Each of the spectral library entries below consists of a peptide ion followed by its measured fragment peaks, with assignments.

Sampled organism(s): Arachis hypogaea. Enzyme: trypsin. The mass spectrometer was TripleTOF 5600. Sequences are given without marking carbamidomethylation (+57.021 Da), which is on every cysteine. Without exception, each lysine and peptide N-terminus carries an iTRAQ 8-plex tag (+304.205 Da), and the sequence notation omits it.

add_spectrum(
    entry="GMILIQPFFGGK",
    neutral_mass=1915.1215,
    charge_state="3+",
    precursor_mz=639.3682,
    ms2={136.08: 347, 139.09: 225, 141.10: 318, 143.10: 289, 143.11: 374, 145.11: 370, 147.11: 467, 199.18: 410, 201.18: 1735, 203.18: 571, 205.10: (204, "internal FG"), 205.19: 430, 208.11: 247, 212.10: 388, 217.13: (2668, "internal MI-CO"), 219.19: 1209, 221.20: 451, 242.15: (522, "internal IQ"), 245.13: (1395, "internal MI"), 305.21: (572, "intact tag"), 347.18: 424, 362.23: (2637, "b1"), 373.19: 246, 417.28: 395, 419.25: 475, 450.22: 218, 451.32: (895, "y1"), 465.28: (2184, "a2"), 493.27: (7446, "b2"), 494.25: 753, 508.34: (1068, "y2"), 548.37: 205, 565.36: (3982, "y3"), 566.34: 200, 578.36: (1741, "a3"), 580.35: 246, 606.36: (10000, "b3"), 608.34: 410, 632.37: 481, 691.42: 296, 691.45: (537, "a4"), 691.47: 254, 712.42: (2673, "y4"), 712.45: 1243, 713.44: 392, 719.42: 2418, 719.44: (6226, "b4"), 719.46: 1849, 795.42: 226, 804.52: (268, "a5"), 832.52: (2257, "b5"), 832.56: 231, 833.49: 300, 849.57: 281, 859.49: (743, "y5"), 908.50: 276, 956.53: 282, 956.55: (2820, "y6"), 957.58: 329, 960.58: (1868, "b6"), 960.62: 593, 961.55: 406, 961.60: 401, 1067.57: (212, "y7-NH3")}
)
P(correct): 0.99

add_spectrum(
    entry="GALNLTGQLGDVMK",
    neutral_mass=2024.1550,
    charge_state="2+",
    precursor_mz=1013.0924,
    ms2={143.10: 202, 145.11: 221, 147.11: 272, 188.11: 101, 201.18: 836, 203.18: 188, 205.19: 101, 219.20: 505, 221.19: 224, 223.20: 131, 305.21: 263, 362.24: (332, "b1"), 405.27: (211, "a2"), 433.26: (534, "b2"), 433.28: 162, 451.31: (716, "y1"), 451.33: 212, 452.28: 270, 491.28: 141, 546.36: (406, "b3"), 582.35: (343, "y2"), 660.38: 576, 660.42: 211, 681.41: 365, 681.44: 365, 709.37: 136, 745.48: 268, 773.45: 201, 773.47: (494, "b5"), 773.51: 121, 796.46: (123, "y4"), 830.51: 110, 847.45: 104, 853.46: 161, 853.49: 233, 857.53: 103, 874.53: (204, "b6"), 931.55: (150, "b7"), 934.55: 110, 934.58: 130, 934.61: 111, 967.55: 123, 994.50: 109, 1004.04: 242, 1004.08: (262, "prec-H2O++"), 1059.58: 295, 1059.62: (232, "b8"), 1059.65: 151, 1151.61: 121, 1151.65: (176, "y8"), 1172.65: 101, 1172.70: (240, "b9"), 1229.71: (104, "b10"), 1252.64: 132, 1252.67: (293, "y9"), 1344.73: 361, 1344.75: (141, "b11"), 1344.80: 231, 1443.76: 131, 1443.85: 140, 1479.78: 140, 1804.92: 152, 2008.14: 281, 2025.15: 10000}
)
P(correct): 0.99

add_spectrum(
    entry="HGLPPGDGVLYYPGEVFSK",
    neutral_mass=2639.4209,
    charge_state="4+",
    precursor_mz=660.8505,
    ms2={110.07: (5249, "immonium H"), 136.08: (7798, "immonium Y"), 141.09: 1992, 143.10: 1355, 143.11: 1907, 145.10: 1267, 145.11: 2537, 147.11: 1898, 155.08: 1720, 161.11: 1357, 175.12: 1711, 187.14: 1267, 201.12: 2100, 201.18: 4441, 203.18: 1982, 219.19: 5342, 221.20: 1538, 256.13: 1262, 259.09: 1542, 259.11: 1449, 284.12: 1720, 305.21: (2739, "intact tag"), 404.28: 2192, 418.30: 1469, 420.23: 1355, 440.28: 1893, 451.31: (10000, "y1"), 499.30: (2173, "b2"), 508.34: 1918, 518.27: 1290, 520.29: 1379, 522.37: 1262, 523.35: 2014, 538.34: (2805, "y2"), 538.37: 2617, 548.37: 2917, 551.34: 1257, 552.36: 1984, 564.40: 1267, 565.39: 1554, 567.82: (2351, "b9++"), 573.29: 1224, 576.32: 1254, 612.37: (5439, "b3"), 622.39: 2286, 635.45: 1525, 685.42: (1449, "y3"), 750.49: 1242, 760.42: 1346, 784.51: (1355, "y4"), 888.49: 1622, 1002.52: 2031, 1003.54: 4885, 1035.56: (3076, "b8"), 1035.56: 1708, 1064.54: 1282, 1087.62: 1997, 1106.63: 1544, 1116.60: (2206, "b9-H2O"), 1135.63: 1427, 1230.68: (1440, "y8"), 1247.72: (2371, "b10"), 1320.72: (1456, "prec++"), 1344.71: 2164}
)
P(correct): 0.99